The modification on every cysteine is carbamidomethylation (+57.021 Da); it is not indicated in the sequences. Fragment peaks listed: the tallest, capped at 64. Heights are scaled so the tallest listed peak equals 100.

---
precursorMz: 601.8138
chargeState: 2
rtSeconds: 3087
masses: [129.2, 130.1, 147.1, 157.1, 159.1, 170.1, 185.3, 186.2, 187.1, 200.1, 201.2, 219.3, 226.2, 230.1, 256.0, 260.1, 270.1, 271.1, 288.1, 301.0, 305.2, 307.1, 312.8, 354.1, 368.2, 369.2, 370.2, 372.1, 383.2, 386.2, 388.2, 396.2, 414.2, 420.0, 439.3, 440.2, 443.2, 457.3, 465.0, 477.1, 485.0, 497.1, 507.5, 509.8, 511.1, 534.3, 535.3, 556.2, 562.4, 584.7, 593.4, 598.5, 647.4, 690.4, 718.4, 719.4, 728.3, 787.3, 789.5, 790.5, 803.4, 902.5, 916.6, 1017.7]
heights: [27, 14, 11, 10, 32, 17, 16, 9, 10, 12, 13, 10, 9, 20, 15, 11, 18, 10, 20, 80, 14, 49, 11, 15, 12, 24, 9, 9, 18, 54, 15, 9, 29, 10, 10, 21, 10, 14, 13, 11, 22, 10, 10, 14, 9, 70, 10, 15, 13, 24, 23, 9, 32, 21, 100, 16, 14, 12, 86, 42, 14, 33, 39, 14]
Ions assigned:
| m/z | ion |
|---|---|
| 147.1 | y1 +K |
| 307.1 | y2 +C |
| 477.1 | y4 +GI |
| 534.3 | y5 +G |
| 647.4 | y6 +L |
| 718.4 | y7 +A |
| 789.5 | y8 +A |
| 902.5 | y9 +I |
| 301.0 | b4 |
| 414.2 | b5 +I |
| 396.2 | b5-18 |
| 386.2 | a5 |
| 129.2 | b2 or y1-18 |
| 535.3 | y5 isotope |
| 719.4 | y7 isotope |
| 790.5 | y8 isotope |
Likeliest peptide: AGGDIAALGGICK (very strong)
PTMs: only the fixed ones
Chemical formula: C50H87N15O17S
Monoisotopic mass: 1201.6125 Da
Backbone bonds with an ion: 8 of 12
Precursor neutral mass: 1201.613 Da
Order not shown by the fragments: A1-D4, G10-I11

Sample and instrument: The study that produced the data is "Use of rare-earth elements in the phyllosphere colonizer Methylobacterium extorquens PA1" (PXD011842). The sample is from Methylorubrum extorquens PA1. Sample conditions: strain: PA1; material: bacterial cells; setting: in planta (Arabidopsis thaliana phyllosphere). Protein cleavage by trypsin. The mass spectrometer used was Orbitrap Fusion, with HCD as the fragmentation method. Low-resolution MS/MS; allow 0.5 m/z on fragment masses.